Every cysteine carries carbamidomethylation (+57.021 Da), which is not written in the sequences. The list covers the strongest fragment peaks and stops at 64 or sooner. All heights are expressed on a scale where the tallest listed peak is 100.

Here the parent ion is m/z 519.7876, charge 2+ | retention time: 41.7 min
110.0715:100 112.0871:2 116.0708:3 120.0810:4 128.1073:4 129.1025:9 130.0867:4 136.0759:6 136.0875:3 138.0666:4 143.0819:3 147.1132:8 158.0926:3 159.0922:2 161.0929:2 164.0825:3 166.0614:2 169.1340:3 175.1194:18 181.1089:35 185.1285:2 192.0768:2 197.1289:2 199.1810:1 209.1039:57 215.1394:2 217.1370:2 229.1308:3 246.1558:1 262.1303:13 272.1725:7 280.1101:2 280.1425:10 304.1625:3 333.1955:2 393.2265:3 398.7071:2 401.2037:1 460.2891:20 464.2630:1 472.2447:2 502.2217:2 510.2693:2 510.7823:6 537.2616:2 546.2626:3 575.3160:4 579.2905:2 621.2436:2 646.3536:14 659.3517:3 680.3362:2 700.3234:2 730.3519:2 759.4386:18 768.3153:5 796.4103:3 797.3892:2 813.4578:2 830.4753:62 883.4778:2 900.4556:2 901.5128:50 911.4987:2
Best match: HAALADTLAR, 99%
Calculated mass: 1037.5618 Da | Mass error: -1.1 ppm | Explained intensity: 79% | Bond coverage: 9 of 9 | Residues the ladder does not order: none
What each peak is: imm(H) at 110.0715 | imm(R-NH3) at 112.0871 | int. AA at 143.0819 | y1-NH3 at 158.0926 | y1 at 175.1194 | a2 at 181.1089 | int. AL at 185.1285 | int. TL-H2O at 197.1289 | b2 at 209.1039 | int. TL at 215.1394 | y2-NH3 at 229.1308 | y2 at 246.1558 | b3-H2O at 262.1303 | b3 at 280.1425 | b4 at 393.2265 | int. LADT at 401.2037 | y4 at 460.2891 | b5 at 464.2630 | precursor-H2O 2+ at 510.7823 | y5 at 575.3160 | b6 at 579.2905 | y6 at 646.3536 | b7 at 680.3362 | y7 at 759.4386 | y8 at 830.4753 | y9 at 901.5128

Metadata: Material from Bombyx mori was analysed. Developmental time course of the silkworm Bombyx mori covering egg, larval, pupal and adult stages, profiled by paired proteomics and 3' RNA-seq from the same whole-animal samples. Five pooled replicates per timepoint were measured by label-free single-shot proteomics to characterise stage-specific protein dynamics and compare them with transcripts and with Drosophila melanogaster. The sample: material: whole animal; time: pupa, day 3 post-pupation; stage: pupa. Cleaved with trypsin. The instrument in this experiment was Orbitrap Exploris 480; ions were fragmented by HCD.